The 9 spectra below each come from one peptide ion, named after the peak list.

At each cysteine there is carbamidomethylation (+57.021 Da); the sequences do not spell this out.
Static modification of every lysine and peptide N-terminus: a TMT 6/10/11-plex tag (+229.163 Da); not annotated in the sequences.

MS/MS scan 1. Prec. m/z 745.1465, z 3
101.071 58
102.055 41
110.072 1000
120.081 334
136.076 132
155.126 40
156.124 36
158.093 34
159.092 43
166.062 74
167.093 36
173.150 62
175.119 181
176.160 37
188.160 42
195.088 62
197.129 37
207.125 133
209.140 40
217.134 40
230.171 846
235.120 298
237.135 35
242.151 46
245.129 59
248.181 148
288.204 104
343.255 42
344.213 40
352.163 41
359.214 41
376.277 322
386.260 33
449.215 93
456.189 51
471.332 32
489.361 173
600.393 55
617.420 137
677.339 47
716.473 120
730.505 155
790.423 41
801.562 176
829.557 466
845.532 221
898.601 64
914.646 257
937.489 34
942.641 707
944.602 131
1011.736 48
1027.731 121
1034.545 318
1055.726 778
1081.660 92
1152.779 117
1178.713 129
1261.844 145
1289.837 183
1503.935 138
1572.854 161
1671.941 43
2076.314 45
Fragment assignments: {"imm H": 110.072, "whole tag": 230.171, "b5": 1055.726, "b4": 942.641, "b3": 829.557, "y1": 376.277, "PH internal": 235.120, "a4": 914.646, "y5": 845.532, "b7": 1289.837, "a3": 801.562, "y2": 489.361, "y4": 730.505, "a7": 1261.844, "b9": 1503.935, "y3": 617.420, "PH-CO internal": 207.125, "y6": 944.602, "y8": 1178.713, "a5": 1027.731, "b2": 716.473, "b6": 1152.779, "PHVD internal": 449.215, "y7": 1081.660, "imm Q": 101.071, "y3-NH3": 600.393, "IQ internal": 242.151, "imm E": 102.055, "HVD internal": 352.163, "b1": 359.214, "HV-CO internal": 209.140, "HV internal": 237.135}
Rank 1: EKLILPHVDIQLK - confident
Mods: only the fixed ones; Error: -0.1 ppm; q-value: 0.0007; From protein: Isocitrate dehydrogenase [NADP], mitochondrial (IDH2, P48735); Protein positions: 68-80

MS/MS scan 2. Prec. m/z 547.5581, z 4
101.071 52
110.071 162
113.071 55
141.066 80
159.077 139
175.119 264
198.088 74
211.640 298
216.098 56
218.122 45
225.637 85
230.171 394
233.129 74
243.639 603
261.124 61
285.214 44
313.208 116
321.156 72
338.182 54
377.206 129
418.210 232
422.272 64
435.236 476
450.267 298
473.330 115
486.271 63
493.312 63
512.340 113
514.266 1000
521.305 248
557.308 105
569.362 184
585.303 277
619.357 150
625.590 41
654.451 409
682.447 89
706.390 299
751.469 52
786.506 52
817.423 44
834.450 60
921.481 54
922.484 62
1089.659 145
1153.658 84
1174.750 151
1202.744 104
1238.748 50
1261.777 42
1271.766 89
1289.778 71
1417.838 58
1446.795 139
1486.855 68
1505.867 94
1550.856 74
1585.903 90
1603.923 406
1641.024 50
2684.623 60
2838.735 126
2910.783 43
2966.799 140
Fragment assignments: {"b2": 514.266, "y3": 435.236, "whole tag": 230.171, "y6": 706.390, "b2-CH4SO": 450.267, "b3": 585.303, "y1": 175.119, "b3-CH4SO": 521.305, "y3-NH3": 418.210, "PGKG internal": 569.362, "imm H": 110.071, "y5": 619.357, "b7-CH4SO": 1089.659, "SA internal": 159.077, "b1": 377.206, "PGK internal": 512.340, "a3": 557.308, "b8-CH4SO": 1202.744, "y12": 1505.867, "y13-NH3": 1585.903, "PGKGL internal": 682.447, "b7": 1153.658, "SA-H2O internal": 141.066, "PY-CO internal": 233.129, "SQ-H2O internal": 198.088, "b11-H2O": 1550.856, "y2-NH3": 321.156, "b9-CH4SO": 1289.778, "a2": 486.271, "y8 iso1": 922.484, "PY internal": 261.124, "y7": 834.450, "b10-CH4SO": 1417.838, "SQ internal": 216.098, "y8": 921.481, "y2": 338.182, "imm Q": 101.071, "y3^2": 218.122, "y7-NH3": 817.423}
Rank 1: M(+15.99)HAPGKGLSQSALPYR - confident
Mods: oxidation on M1; Error: -0.1 ppm; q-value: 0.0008; From protein: Small ribosomal subunit protein uS15 (RPS13, P62277); Protein positions: 4-19

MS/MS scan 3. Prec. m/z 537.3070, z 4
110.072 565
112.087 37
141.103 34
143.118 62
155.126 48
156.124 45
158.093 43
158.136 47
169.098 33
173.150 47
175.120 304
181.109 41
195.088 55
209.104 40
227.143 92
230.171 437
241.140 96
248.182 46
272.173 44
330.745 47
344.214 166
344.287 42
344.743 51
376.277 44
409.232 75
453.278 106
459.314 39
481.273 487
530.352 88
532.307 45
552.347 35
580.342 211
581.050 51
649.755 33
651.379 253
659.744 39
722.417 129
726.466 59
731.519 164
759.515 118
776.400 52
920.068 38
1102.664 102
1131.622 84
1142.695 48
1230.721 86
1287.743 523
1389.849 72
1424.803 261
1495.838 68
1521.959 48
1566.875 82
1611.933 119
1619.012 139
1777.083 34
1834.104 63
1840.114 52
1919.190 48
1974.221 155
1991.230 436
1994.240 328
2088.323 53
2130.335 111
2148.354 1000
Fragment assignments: {"imm H": 110.072, "y9": 1287.743, "b2": 481.273, "whole tag": 230.171, "y1": 175.120, "y10": 1424.803, "b4": 651.379, "b3": 580.342, "b1": 344.214, "b5": 722.417, "a2": 453.278, "y7": 1102.664, "b2^2": 241.140, "y8": 1230.721, "y12": 1566.875, "y11": 1495.838, "HG internal": 195.088, "y2": 272.173, "y1-NH3": 158.093, "AH-CO internal": 181.109, "AH internal": 209.104, "imm R-NH3": 112.087, "a3": 552.347}
Rank 1: NHVAAHGQSLLKCPR - confident
Mods: only the fixed ones; Error: -0.3 ppm; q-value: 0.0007; From protein: Chromosome alignment-maintaining phosphoprotein 1 (CHAMP1, Q96JM3); Protein positions: 755-769

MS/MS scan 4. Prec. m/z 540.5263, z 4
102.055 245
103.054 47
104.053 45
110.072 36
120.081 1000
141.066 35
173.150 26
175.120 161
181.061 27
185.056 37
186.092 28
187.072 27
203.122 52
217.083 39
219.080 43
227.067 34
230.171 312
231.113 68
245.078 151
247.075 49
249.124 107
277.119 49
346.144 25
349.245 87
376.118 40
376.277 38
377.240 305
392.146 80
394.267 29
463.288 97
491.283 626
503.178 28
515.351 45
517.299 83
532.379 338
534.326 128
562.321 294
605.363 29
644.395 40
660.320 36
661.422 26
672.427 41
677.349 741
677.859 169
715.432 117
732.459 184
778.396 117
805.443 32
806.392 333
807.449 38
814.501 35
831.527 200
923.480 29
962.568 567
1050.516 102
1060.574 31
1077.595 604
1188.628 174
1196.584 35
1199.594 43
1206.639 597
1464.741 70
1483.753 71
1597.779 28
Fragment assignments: {"imm F": 120.081, "b4": 677.349, "b2": 491.283, "y7": 1077.595, "y8": 1206.639, "y6": 962.568, "y2": 532.379, "b5": 806.392, "whole tag": 230.171, "b1": 377.240, "b3": 562.321, "imm E": 102.055, "y5": 831.527, "y4": 732.459, "y8-H2O": 1188.628, "y1": 175.120, "DE internal": 245.078, "a3": 534.326, "y4-NH3": 715.432, "a5": 778.396, "EF-CO internal": 249.124, "a2": 463.288, "a1": 349.245, "DEF internal": 392.146, "y10-H2O": 1464.741, "EF internal": 277.119, "DM internal": 247.075, "y2-NH3": 515.351, "imm M": 104.053, "DM-CO internal": 219.080, "y3-NH3": 644.395, "EDM internal": 376.118, "DE-CO internal": 217.083, "b4-NH3": 660.320, "y5-NH3": 814.501, "DE-H2O internal": 227.067, "y7-NH3": 1060.574, "y11": 1597.779, "AD internal": 187.072, "y3": 661.422, "DMV internal": 346.144}
Rank 1: FNADEFEDMVAEKR - confident
Mods: only the fixed ones; Error: -0.4 ppm; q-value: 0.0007; From protein: Large ribosomal subunit protein uL16 (RPL10, P27635); Protein positions: 176-189

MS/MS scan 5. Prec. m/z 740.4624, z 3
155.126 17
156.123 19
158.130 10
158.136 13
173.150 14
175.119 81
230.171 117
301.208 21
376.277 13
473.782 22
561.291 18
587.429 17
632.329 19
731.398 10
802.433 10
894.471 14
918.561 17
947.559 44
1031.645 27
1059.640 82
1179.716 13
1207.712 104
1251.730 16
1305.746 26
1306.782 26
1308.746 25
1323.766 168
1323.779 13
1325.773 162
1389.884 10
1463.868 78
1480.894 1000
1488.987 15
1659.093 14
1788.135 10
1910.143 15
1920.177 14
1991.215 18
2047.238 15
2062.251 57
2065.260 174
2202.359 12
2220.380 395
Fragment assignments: {"whole tag": 230.171, "b1": 301.208, "b4": 632.329, "b3": 561.291, "y8": 1488.987, "y10": 1659.093, "y1": 376.277, "b5": 731.398, "b6": 802.433, "y11": 1788.135}
Rank 1: AMEAVAAQGKAKK - probable
Mods: only the fixed ones; Error: +0.5 ppm; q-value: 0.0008; From protein: Phosphoglycerate mutase 1 (PGAM1, P18669); Protein positions: 242-254

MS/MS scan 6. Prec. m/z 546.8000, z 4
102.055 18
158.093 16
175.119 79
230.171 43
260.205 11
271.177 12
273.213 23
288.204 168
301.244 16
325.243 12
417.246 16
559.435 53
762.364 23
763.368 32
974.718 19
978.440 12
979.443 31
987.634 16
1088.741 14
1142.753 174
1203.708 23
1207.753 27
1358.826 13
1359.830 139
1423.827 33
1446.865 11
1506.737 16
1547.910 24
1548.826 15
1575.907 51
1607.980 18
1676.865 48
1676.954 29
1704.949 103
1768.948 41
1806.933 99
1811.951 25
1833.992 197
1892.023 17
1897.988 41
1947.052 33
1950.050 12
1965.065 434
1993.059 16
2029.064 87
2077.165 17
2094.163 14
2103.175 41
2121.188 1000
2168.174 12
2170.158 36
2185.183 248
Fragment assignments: {"b4-CH4SO": 1142.753, "y2": 288.204, "y1": 175.119, "a1": 559.435, "whole tag": 230.171, "y6": 762.364, "imm E": 102.055, "b11-NH3": 1993.059, "y1-NH3": 158.093, "y3": 417.246, "b6-CH4SO": 1358.826, "y8": 978.440, "y2-NH3": 271.177}
Rank 1: KM(+15.99)KDTDSEEEIR - probable
Mods: oxidation on M2; Error: -0.2 ppm; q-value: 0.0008; From protein: Calmodulin-1 (CALM1, P0DP23); Protein positions: 76-87

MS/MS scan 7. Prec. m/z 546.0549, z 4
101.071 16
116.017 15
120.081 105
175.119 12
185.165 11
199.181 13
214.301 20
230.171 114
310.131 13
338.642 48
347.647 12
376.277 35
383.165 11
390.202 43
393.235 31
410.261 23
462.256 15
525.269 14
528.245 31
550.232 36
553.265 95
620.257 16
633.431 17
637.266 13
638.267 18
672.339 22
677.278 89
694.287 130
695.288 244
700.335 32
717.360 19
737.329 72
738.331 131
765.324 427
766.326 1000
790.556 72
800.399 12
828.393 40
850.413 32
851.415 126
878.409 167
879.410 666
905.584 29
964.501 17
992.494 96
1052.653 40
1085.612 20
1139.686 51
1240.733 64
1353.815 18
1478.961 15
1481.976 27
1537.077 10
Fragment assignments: {"whole tag": 230.171, "imm F": 120.081, "b2": 553.265, "y3": 790.556, "y7": 1240.733, "y6": 1139.686, "b4": 828.393, "y5": 1052.653, "y1": 376.277, "b3": 700.335, "b1": 393.235, "y4": 905.584, "a3": 672.339, "y8": 1353.815, "imm Q": 101.071, "a2": 525.269, "a4": 800.399}
Rank 1: YCFQITSFDGKK - probable
Mods: only the fixed ones; Error: -0.2 ppm; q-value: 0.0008; From protein: DCC-interacting protein 13-alpha (APPL1, Q9UKG1); Protein positions: 340-351

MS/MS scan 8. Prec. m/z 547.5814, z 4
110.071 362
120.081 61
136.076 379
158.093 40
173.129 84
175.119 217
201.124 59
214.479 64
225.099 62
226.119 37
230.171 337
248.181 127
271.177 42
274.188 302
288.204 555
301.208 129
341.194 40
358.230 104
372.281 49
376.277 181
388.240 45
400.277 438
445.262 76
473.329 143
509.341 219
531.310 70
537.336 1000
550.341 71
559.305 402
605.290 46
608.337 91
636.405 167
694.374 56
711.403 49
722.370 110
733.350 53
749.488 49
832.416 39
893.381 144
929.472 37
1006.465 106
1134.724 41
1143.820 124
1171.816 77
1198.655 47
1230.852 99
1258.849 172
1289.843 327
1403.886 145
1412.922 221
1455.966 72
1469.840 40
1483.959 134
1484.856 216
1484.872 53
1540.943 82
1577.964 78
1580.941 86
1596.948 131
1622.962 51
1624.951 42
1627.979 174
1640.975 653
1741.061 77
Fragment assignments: {"whole tag": 230.171, "y2": 274.188, "b7": 1412.922, "y1": 175.119, "b5": 1258.849, "b8": 1483.959, "a4": 1143.820, "a5": 1230.852, "b4": 1171.816, "a8": 1455.966, "y5": 605.290, "y1-NH3": 158.093, "y8": 832.416, "y9": 929.472}
Rank 1: KKNLSPGAVESDVR - probable
Mods: only the fixed ones; Error: -1.2 ppm; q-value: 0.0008; From protein: Coatomer subunit alpha (COPA, P53621); Protein positions: 169-182

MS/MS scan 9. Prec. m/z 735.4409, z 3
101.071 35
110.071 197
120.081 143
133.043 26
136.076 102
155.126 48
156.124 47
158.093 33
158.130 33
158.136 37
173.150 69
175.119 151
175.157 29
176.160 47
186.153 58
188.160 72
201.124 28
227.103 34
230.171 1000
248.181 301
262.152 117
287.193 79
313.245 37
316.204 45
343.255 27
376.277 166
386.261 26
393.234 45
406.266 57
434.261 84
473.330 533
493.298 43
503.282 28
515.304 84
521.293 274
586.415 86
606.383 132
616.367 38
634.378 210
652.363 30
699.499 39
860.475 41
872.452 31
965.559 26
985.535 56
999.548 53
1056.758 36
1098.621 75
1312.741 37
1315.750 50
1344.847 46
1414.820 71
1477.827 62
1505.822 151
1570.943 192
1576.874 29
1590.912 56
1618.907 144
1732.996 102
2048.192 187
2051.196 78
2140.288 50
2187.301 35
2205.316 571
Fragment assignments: {"whole tag": 230.171, "y2": 473.330, "b3": 521.293, "b4": 634.378, "y9": 1570.943, "y1": 376.277, "b9": 1505.822, "b10": 1618.907, "imm F": 120.081, "a4": 606.383, "y3": 586.415, "b2": 434.261, "b1": 287.193, "a9": 1477.827, "a2": 406.266, "a10": 1590.912, "PECQKL internal": 985.535, "y7": 1344.847, "a3": 493.298, "b6": 860.475, "y4": 699.499, "b4-H2O": 616.367, "y5": 1056.758, "imm Q": 101.071, "PECQK internal": 872.452, "b3-H2O": 503.282, "imm C(cam)": 133.043}
Rank 1: GFSIPECQKLLPK - confident
Mods: only the fixed ones; Error: +0.1 ppm; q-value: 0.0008; From protein: Citrate synthase, mitochondrial (CS, O75390); Protein positions: 95-107

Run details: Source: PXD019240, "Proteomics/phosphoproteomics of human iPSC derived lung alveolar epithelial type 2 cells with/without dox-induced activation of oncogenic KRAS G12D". This sample is of Homo sapiens origin. The proteins underwent trypsin digestion. Run on Q Exactive HF-X. Note that fragments of known charge are reported as if singly charged.